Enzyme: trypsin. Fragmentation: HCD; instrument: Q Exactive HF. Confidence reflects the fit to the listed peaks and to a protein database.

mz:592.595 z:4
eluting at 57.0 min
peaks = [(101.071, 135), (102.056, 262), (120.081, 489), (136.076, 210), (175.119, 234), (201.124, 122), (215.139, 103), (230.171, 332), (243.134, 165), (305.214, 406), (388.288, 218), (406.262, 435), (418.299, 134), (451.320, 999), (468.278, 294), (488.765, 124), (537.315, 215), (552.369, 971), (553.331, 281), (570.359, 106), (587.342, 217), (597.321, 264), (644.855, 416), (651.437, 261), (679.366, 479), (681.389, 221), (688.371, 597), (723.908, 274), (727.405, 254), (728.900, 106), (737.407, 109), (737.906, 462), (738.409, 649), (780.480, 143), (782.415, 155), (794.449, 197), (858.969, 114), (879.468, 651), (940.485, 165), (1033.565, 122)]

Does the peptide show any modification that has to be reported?
Yes, the peptide carries a TMTpro tag on the N-terminus, a TMTpro tag on K5 and a TMTpro tag on K13.

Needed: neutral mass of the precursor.
It is 2366.351 Da, since (m/z − 1.00728) × 4 gives that value.

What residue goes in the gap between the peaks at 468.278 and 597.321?
For a gap of 129.043, the match is glutamate (E), with residue mass 129.043.

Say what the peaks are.
451.320 (y1 +K(+304.21)), 552.369 (y2 +T), 651.437 (y3 +V), 780.480 (y4 +E), 468.278 (b1 +(+304.21)-Y), 597.321 (b2 +E), 587.342 (b5²⁺ +SGK(+304.21)), 644.855 (b6²⁺ +D), 688.371 (b7²⁺ +S), 737.906 (b8²⁺ +V), 794.449 (b9²⁺ +L), 858.969 (b10²⁺ +E), 679.366 (b7-H2O²⁺), 728.900 (b8-H2O²⁺), 201.124 (int(VT)), 215.139 (int(LE-CO)), 243.134 (int(LE)), 102.056 (immonium E), 136.076 (immonium Y), 305.214 (tag ion), 738.409 (b8²⁺ 13C)

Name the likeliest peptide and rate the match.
{"(+304.21)-YESGK(+304.21)DSVLEVTK(+304.21)": 0.99}